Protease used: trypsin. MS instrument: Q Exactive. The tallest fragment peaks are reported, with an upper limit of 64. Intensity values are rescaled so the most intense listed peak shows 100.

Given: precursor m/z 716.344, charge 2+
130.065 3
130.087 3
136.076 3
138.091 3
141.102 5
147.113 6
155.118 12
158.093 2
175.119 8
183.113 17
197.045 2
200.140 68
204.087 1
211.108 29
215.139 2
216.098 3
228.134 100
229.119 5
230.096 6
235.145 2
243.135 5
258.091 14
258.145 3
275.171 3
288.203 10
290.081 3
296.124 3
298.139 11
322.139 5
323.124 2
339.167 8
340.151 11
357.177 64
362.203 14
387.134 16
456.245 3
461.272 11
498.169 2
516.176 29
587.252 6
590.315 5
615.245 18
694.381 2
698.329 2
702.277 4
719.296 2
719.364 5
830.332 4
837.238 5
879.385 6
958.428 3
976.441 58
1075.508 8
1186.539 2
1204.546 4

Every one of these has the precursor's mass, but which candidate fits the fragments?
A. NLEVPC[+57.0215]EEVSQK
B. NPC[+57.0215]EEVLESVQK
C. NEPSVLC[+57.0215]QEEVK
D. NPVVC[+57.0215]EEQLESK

A, sequence NLEVPC[+57.0215]EEVSQK.

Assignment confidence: confident, 99%
Peaks accounted for:
147.113  y1
275.171  y2
362.203  y3
461.272  y4
590.315  y5
719.364  y6
879.385  y7
976.441  y8
1075.508  y9
1204.546  y10
228.134  b2
357.177  b3
456.245  b4
130.087  y1-NH3
258.145  y2-NH3
958.428  y8-H2O
1186.539  y10-H2O
211.108  b2-NH3
339.167  b3-H2O
340.151  b3-NH3
200.140  a2
215.139  internal LE-CO
216.098  internal SQ
229.119  internal EV
230.096  internal PC[+57.0215]-CO
243.135  internal LE
258.091  internal PC[+57.0215]
290.081  internal C[+57.0215]E
387.134  internal PC[+57.0215]E
516.176  internal PC[+57.0215]EE
615.245  internal PC[+57.0215]EEV
702.277  internal PC[+57.0215]EEVS